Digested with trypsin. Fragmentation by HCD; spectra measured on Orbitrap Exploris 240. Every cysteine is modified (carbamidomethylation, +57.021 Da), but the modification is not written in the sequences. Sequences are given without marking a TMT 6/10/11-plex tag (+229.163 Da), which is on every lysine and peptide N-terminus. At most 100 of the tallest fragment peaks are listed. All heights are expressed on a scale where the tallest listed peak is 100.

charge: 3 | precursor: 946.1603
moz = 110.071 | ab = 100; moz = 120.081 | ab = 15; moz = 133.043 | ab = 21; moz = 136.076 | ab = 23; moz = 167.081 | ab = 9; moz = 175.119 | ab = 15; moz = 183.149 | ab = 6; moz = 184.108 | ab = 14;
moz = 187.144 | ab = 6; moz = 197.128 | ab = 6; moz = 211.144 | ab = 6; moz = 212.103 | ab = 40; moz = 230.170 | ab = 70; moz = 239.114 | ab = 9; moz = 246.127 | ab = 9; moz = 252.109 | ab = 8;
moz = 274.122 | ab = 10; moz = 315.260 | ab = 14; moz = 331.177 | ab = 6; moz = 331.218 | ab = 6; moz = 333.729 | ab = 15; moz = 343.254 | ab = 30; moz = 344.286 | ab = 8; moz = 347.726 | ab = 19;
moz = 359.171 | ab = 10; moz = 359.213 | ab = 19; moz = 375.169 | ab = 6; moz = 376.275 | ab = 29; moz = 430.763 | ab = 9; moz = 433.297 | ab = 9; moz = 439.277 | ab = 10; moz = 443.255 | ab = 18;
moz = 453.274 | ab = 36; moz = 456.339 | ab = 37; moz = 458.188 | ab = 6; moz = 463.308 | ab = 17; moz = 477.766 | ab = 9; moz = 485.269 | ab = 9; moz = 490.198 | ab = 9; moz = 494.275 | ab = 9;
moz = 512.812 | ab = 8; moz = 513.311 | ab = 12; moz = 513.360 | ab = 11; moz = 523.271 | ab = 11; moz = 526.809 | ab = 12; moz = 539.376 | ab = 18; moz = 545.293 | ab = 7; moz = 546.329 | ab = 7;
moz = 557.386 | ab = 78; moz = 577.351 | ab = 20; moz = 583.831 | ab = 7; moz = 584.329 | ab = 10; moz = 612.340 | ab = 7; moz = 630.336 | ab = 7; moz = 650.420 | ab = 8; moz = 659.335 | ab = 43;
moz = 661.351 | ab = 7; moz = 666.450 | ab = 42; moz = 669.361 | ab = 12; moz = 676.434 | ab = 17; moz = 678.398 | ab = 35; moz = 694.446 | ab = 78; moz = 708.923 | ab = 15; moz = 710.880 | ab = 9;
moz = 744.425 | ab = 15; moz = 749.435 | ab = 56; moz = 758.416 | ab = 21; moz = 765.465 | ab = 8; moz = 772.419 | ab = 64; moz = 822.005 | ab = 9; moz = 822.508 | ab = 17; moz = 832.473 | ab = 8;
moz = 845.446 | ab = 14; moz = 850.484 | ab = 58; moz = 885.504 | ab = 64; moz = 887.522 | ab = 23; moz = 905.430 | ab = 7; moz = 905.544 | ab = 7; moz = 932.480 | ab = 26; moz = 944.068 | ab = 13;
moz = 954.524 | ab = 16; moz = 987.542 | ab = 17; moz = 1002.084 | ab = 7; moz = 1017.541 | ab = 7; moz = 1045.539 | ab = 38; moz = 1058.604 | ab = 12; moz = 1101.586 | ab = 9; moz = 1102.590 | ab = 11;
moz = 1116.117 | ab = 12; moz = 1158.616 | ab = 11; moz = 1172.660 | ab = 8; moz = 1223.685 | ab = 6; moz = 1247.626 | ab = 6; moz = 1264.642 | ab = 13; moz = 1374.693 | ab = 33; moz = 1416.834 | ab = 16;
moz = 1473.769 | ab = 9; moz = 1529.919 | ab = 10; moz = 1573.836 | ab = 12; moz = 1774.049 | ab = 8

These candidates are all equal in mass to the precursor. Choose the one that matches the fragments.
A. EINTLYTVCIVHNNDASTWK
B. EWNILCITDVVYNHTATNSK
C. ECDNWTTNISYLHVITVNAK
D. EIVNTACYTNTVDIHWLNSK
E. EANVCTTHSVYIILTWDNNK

Answer: B
The counts of b and y ions that match are 2 for A, 19 for B, 2 for C, 5 for D and 3 for E.

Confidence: very strong, 99%
Fragment annotation: 110.071 = immonium H, 133.043 = immonium C(cam), 136.076 = immonium Y, 230.170 = whole tag, 331.218 = a1, 359.213 = b1, 375.169 = internal-CIT, 376.275 = y1, 463.308 = y2, 485.269 = y7-H2O++, 490.198 = internal-CITD, 494.275 = y7++, 545.293 = b2, 577.351 = y3, 659.335 = b3, 678.398 = y4, 744.425 = a4, 749.435 = y5, 772.419 = b4, 832.473 = y6-H2O, 850.484 = y6, 885.504 = b5, 987.542 = y7, 1017.541 = a6, 1045.539 = b6, 1101.586 = y8, 1102.590 = y8 isotope, 1158.616 = b7, 1247.626 = y9-NH3, 1264.642 = y9, 1374.693 = b9, 1473.769 = b10